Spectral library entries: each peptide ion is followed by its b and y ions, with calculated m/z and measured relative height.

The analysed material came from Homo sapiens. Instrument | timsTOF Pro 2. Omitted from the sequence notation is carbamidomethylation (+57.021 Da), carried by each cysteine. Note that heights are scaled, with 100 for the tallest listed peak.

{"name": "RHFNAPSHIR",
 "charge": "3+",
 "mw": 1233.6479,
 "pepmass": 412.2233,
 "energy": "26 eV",
 "ms2": [[278.143,100,"b4^2+"],[425.262,22,"y3"],[441.236,52,"b3"],[471.251,28,"y8^2+"],[512.294,83,"y4"],[555.279,83,"b4"],[609.347,22,"y5"],[680.384,52,"y6"]]}

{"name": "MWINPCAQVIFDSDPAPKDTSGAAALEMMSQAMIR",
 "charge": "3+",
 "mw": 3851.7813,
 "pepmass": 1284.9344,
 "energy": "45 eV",
 "ms2": [[318.127,49,"b2"],[431.211,86,"b3"],[545.254,20,"b4"],[618.339,29,"y5"],[705.371,100,"y6"],[873.375,92,"b7"],[1004.487,82,"y19^2+"],[1088.532,82,"y21^2+"],[1100.502,71,"b9"],[1144.030,55,"b20^2+"],[1209.579,100,"y10"],[1213.586,94,"b10"],[1287.094,22,"b24^2+"],[1475.681,51,"b12"],[1490.714,75,"y28^2+"],[1606.248,39,"y30^2+"],[1654.775,94,"y31^2+"]]}

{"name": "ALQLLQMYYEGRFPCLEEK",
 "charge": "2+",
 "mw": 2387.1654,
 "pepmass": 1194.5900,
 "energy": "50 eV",
 "ms2": [[313.187,53,"b3"],[426.271,95,"b4"],[518.282,61,"y4"],[775.365,100,"y6"],[922.434,18,"y7"],[1135.556,18,"y9"],[1310.645,26,"b11"],[1466.746,63,"b12"]]}

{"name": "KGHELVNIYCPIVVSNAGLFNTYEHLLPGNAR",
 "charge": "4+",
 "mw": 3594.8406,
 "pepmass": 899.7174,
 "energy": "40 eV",
 "ms2": [[389.714,100,"b7^2+"],[417.220,28,"y4"],[446.256,39,"b8^2+"],[514.273,49,"y5"],[565.309,30,"b5"],[607.803,19,"b10^2+"],[627.357,20,"y6"],[656.329,26,"b11^2+"],[664.378,29,"b6"],[712.871,38,"b12^2+"],[740.441,23,"y7"],[762.406,21,"b13^2+"],[778.421,7,"b7"],[851.439,20,"y15^2+"],[877.500,16,"y8"],[891.505,35,"b8"],[912.477,37,"b16^2+"],[943.979,38,"y17^2+"],[976.507,19,"b18^2+"],[987.495,24,"y18^2+"],[1006.543,22,"y9"],[1037.029,16,"y19^2+"],[1054.568,34,"b9"],[1086.563,8,"y20^2+"],[1106.583,28,"b20^2+"],[1143.105,16,"y21^2+"],[1169.606,32,"y10"],[1191.632,20,"y22^2+"],[1214.599,21,"b10"],[1384.697,16,"y12"],[1424.735,24,"b12"],[1428.711,8,"b25^2+"],[1466.742,11,"y26^2+"],[1516.277,8,"y27^2+"]]}

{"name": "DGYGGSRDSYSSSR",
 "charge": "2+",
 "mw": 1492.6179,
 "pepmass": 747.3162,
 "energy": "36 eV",
 "ms2": [[436.215,84,"y4"],[599.278,100,"y5"],[686.310,16,"y6"],[693.295,54,"b7"],[801.337,33,"y7"],[808.322,44,"b8"],[1319.513,54,"b13"]]}

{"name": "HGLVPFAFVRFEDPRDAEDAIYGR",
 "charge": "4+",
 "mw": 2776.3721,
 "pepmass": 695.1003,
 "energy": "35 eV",
 "ms2": [[290.166,8,"y5^2+"],[308.172,12,"b3"],[395.204,4,"y3"],[407.240,32,"b4"],[504.293,4,"b5"],[508.288,5,"y4"],[579.325,14,"y5"],[631.810,100,"y11^2+"],[636.356,5,"b11^2+"],[651.361,2,"b6"],[694.352,2,"y6"],[722.398,3,"b7"],[758.391,21,"b13^2+"],[894.432,8,"y8"],[1009.458,5,"y9"]]}

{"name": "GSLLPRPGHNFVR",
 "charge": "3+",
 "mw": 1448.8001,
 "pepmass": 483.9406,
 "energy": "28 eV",
 "ms2": [[258.145,59,"b3"],[413.720,88,"y7^2+"],[421.256,87,"y3"],[535.299,37,"y4"],[540.297,100,"y9^2+"],[596.839,62,"y10^2+"],[653.381,96,"y11^2+"],[729.379,61,"y6"],[826.432,28,"y7"]]}

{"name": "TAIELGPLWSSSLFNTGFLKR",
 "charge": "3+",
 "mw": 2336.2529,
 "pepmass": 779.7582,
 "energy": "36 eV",
 "ms2": [[286.176,72,"b3"],[303.214,20,"y2"],[415.219,86,"b4"],[491.777,50,"y8^2+"],[528.303,21,"b5"],[548.319,23,"y9^2+"],[563.366,31,"y4"],[585.324,52,"b6"],[620.388,61,"y5"],[635.351,9,"y11^2+"],[678.867,22,"y12^2+"],[721.436,11,"y6"],[771.907,51,"y13^2+"],[828.449,39,"y14^2+"],[835.478,22,"y7"],[876.975,43,"y15^2+"],[905.486,57,"y16^2+"],[962.028,33,"y17^2+"],[982.547,9,"y8"],[1026.549,27,"y18^2+"],[1083.091,100,"y19^2+"],[1095.631,19,"y9"],[1118.610,55,"y20^2+"],[1182.663,42,"y10"],[1269.695,40,"y11"],[1356.727,25,"y12"],[1542.806,29,"y13"]]}

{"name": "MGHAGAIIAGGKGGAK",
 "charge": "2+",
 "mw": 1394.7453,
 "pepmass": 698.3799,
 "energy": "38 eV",
 "ms2": [[397.165,61,"b4"],[454.187,46,"b5"],[460.288,39,"y5"],[517.309,43,"y6"],[525.224,77,"b6"],[574.331,66,"y7"],[638.308,86,"b7"],[645.368,18,"y8"],[751.392,38,"b8"],[758.452,61,"y9"],[871.536,100,"y10"],[999.595,75,"y12"],[1070.632,43,"y13"]]}

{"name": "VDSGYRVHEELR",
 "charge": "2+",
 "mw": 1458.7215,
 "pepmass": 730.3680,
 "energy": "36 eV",
 "ms2": [[288.203,78,"y2"],[683.347,18,"y5"],[777.389,22,"b7"],[782.416,38,"y6"],[914.448,100,"b8"],[1043.490,38,"b9"],[1172.533,45,"b10"]]}